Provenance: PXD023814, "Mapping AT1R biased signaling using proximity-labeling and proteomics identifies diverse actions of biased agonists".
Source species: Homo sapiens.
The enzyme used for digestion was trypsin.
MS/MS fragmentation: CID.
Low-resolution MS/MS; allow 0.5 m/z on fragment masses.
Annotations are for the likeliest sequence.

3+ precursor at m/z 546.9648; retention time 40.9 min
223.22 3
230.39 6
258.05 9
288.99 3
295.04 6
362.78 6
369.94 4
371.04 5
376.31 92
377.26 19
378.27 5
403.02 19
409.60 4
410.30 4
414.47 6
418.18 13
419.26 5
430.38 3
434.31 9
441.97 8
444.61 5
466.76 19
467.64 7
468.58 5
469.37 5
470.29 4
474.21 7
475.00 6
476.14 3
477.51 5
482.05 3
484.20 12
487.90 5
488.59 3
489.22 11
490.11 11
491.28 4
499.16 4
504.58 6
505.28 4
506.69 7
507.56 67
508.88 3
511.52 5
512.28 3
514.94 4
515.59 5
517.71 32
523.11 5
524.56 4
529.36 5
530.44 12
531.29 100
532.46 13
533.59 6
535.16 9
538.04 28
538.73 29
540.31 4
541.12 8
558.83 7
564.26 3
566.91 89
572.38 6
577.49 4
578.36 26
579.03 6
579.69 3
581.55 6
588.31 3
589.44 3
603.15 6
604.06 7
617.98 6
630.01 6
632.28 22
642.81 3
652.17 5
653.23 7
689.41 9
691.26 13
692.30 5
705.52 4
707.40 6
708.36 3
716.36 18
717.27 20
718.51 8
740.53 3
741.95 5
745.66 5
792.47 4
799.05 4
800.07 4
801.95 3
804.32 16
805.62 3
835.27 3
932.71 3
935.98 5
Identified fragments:
- y1 +K(+229.16), 376.31
- y2 +M, 507.56
- y4 +EA, 707.40
- y5++ +Q, 418.18
- b4, 691.26
- b5 +L, 804.32
- b5++, 403.02
- b6++ +Q, 466.76
- b8++ +EA, 566.91
- b9++ +M, 632.28
- y2-H2O, 489.22
- y4-H2O, 689.41
- y7++ or b7++, 531.29
- y3 or b3, 578.36
- y1 M+1, 377.26
- b4 M+1, 692.30
- y4 M+1, 708.36
Possible peptides:
#1 (+229.16)-C(+57.02)GMILQEAMK(+229.16) (confidence 0.99)
Calculated mass: 1637.8709 Da; Mass error: +1.0 ppm; Explained intensity: 50%; Bonds covered: 5 of 9; Measured neutral mass: 1637.873 Da